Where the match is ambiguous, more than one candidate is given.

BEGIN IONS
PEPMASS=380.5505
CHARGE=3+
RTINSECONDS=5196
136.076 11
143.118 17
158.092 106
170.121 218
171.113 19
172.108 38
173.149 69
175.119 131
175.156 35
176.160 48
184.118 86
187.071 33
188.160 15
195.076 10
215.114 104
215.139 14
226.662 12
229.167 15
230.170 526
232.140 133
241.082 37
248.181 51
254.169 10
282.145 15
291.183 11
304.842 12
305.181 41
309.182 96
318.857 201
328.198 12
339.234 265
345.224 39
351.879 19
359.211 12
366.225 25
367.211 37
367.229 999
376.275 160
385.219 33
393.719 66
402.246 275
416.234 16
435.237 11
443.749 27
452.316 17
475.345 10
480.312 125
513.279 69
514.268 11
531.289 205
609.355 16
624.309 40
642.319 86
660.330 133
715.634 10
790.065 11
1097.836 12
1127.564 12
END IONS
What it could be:
- (+229.16)-HIEEGLGR: 99%
PTMs: a TMT 6/10/11-plex tag on the N-terminus; Formula: C46[13C]4H83N14[15N]O15; Share of listed intensity explained: 71%; Backbone bonds with an ion: 7 of 7; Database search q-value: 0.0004; Species: Homo sapiens; Measured neutral mass: 1138.630 Da
Labelled peaks: b1 (367.229), cleaved tag (230.170), y4 (402.246), a1 (339.234), y5 (531.289), y6 (660.330), y2 (232.140), y1 (175.119), b2 (480.312), y1-NH3 (158.092), y2-NH3 (215.114), b1^2 (184.118), y6-H2O (642.319), y5-H2O (513.279), b3^2 (305.181), y3 (345.224), EG internal (187.071), y4-NH3 (385.219), GL internal (171.113), a2 (452.316), GL-CO internal (143.118), b3 (609.355), y3-NH3 (328.198)

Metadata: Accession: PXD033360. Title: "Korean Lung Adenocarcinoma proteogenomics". Species of origin: Homo sapiens. Conditions of this sample: material: lung tissue; clinical group: never-smoker lung adenocarcinoma without EGFR or ALK alteration; extract: tryptic peptides, high-pH reversed-phase fraction, global proteome; fraction: 20. Proteolysis was carried out with trypsin. MS2 spectra: HCD, acquired on Q Exactive.